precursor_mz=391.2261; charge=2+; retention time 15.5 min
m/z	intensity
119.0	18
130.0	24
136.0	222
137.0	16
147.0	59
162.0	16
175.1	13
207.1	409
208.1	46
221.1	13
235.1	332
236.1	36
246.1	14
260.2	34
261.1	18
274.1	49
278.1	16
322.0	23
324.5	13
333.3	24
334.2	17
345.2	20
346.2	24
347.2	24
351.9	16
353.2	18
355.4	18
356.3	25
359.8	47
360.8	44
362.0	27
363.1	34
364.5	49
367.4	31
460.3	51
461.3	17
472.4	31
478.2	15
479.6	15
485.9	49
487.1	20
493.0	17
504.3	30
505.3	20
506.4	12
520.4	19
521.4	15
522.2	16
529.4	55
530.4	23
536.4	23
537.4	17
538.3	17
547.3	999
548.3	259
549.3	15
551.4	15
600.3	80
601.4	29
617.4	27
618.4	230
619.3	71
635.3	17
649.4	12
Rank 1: YASSLIK [possible] / AYSLSLK [unlikely] / AYSSLIK [unlikely] / SFSTVLK [unlikely]
More than one peptide fits the precursor and some of the fragments.
Identified fragments for the leading candidate:
y1	147.0
y2	260.2
y4	460.3
y5	547.3
y6	618.4
b2	235.1
b3	322.0
y1-NH3	130.0
y3-NH3	356.3
y5-H2O	529.4
y6-H2O	600.3
b5-H2O	504.3
b6-H2O	617.4
a2	207.1
y4 isotope	461.3
y5 isotope	548.3
y6 isotope	619.3

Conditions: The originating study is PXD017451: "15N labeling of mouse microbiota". The sample: organism: Mus musculus gut microbiota; material: stool; treatment: 15N-labelled diet; mixture: labelled sample plus unlabelled day 0 reference. Digestion: trypsin. Fragmentation was carried out by CID, with LTQ Orbitrap Elite as the instrument. Fragment m/z values are accurate only to about 0.5.